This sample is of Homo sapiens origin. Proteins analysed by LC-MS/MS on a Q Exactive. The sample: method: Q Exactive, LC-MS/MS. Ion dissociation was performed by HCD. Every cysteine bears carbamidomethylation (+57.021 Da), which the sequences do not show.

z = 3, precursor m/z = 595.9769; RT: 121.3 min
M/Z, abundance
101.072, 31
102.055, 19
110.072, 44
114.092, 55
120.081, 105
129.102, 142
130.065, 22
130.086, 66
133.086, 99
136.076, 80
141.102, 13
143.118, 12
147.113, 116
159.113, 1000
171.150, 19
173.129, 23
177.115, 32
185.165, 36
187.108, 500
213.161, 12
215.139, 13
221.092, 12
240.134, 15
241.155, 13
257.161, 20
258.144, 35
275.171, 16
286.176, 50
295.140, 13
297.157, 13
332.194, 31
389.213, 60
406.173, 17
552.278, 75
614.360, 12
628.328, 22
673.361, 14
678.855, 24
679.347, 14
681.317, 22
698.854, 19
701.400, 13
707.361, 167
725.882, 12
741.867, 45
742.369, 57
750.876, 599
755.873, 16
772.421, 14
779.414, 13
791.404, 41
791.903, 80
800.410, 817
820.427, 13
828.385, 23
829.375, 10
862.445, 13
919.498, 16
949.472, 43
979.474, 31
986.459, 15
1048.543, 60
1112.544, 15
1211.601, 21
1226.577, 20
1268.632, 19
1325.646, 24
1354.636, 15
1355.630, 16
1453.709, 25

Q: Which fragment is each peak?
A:
m/z 101.072: Imm-Q
m/z 102.055: Imm-E
m/z 120.081: Imm-F
m/z 129.102: y1-H2O+
m/z 130.086: y1-NH3+
m/z 136.076: Imm-Y
m/z 147.113: y1+
m/z 159.113: a2+
m/z 187.108: b2+
m/z 215.139: internal-TL
m/z 221.092: internal-YG
m/z 257.161: y2-H2O+
m/z 258.144: y2-NH3+
m/z 275.171: y2+
m/z 286.176: b3+
m/z 332.194: y3+
m/z 389.213: y4+
m/z 406.173: internal-YGGQ
m/z 552.278: y5+
m/z 628.328: y11++
m/z 678.855: y12++
m/z 681.317: y6+
m/z 707.361: y13++
m/z 741.867: y14-H2O++
m/z 742.369: y14-NH3++
m/z 750.876: y14++
m/z 791.404: y15-H2O++
m/z 791.903: y15-NH3++
m/z 800.410: y15++
m/z 828.385: y7+
m/z 986.459: y9+

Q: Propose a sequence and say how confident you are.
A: SVVSGTLRSAFEYGGQK
ID confidence: 99%
Competing matches: none